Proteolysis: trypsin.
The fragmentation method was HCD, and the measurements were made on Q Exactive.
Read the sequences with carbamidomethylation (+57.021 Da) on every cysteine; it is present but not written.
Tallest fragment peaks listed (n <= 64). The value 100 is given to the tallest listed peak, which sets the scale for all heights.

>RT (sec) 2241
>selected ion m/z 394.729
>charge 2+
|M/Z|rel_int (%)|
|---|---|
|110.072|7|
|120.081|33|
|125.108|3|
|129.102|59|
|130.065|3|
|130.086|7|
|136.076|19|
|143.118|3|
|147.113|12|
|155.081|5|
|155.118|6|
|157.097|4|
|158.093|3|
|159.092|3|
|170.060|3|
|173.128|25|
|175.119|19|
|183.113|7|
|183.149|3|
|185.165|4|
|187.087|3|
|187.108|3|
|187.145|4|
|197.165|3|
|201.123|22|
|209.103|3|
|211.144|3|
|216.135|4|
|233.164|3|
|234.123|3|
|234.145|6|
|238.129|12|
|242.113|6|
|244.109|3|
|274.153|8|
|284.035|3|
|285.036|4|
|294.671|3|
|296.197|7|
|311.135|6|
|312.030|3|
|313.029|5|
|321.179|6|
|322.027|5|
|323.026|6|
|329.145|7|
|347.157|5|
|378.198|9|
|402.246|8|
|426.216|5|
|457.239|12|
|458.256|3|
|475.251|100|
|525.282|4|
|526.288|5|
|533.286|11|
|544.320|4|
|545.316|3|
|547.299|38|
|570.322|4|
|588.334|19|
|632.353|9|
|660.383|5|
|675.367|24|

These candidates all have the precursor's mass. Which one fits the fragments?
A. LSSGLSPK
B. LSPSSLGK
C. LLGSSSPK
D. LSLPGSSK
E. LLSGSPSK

Pick D, LSLPGSSK. Counting the matched b and y ions gives 6 for A, 5 for B, 3 for C, 10 for D and 6 for E.

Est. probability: 0.99
Explained peaks: y1-H2O at 129.102, y1-NH3 at 130.086, y1 at 147.113, internal PG at 155.081, a2 at 173.128, b2-H2O at 183.113, internal LP-CO at 183.149, b2 at 201.123, internal LP at 211.144, y2-H2O at 216.135, y2 at 234.145, y5++ at 238.129, internal PGS at 242.113, y6++ at 294.671, b3-H2O at 296.197, y3 at 321.179, internal PGSS at 329.145, y4 at 378.198, y5-H2O at 457.239, y5 at 475.251, y6-H2O at 570.322, y6 at 588.334, y7 at 675.367